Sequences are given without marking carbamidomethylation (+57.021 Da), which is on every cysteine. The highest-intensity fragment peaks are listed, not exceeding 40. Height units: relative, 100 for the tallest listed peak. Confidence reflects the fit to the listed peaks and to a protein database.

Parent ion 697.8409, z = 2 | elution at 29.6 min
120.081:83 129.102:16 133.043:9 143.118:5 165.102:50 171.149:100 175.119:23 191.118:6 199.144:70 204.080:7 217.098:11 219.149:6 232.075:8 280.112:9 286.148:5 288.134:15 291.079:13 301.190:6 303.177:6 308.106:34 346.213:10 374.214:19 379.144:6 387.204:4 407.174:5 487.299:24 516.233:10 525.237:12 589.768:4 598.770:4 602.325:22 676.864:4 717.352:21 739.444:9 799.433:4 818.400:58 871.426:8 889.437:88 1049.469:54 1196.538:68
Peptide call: VVFCATDDIAQR (confidence 99%)
Formula: C59H95N17O20S | Error: +0.9 ppm | Share of listed intensity explained: 84% | Cleavages seen: 10 of 11 | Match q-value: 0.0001 | Protein match: Long-chain-fatty-acid--CoA ligase (MXAN_2536, Q1D9B8) | Residues: 111-122 | Species: Myxococcus xanthus | Order taken from the database: none
Fragment annotation: 171.15 = a2, 889.44 = y8, 120.08 = imm(F), 199.14 = b2, 1196.54 = y10, 818.40 = y7, 1049.47 = y9, 308.11 = internal FC, 487.30 = y4, 175.12 = y1, 602.33 = y5, 717.35 = y6, 374.21 = y3, 525.24 = y9^2, 516.23 = y9-H2O^2, 346.21 = b3, 280.11 = internal FC-CO, 133.04 = imm(C(cam)), 871.43 = y8-H2O, 232.08 = internal CA, 204.08 = internal CA-CO, 303.18 = y2, 379.14 = internal FCA, 407.17 = internal VFC, 286.15 = y2-NH3, 598.77 = y10^2, 589.77 = y10-H2O^2

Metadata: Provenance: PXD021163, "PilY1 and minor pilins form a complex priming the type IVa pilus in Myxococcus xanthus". Biological source: Myxococcus xanthus DK 1622. Conditions of this sample: strain: DK1622 derivative. Protease: trypsin. Instrument used: Q Exactive.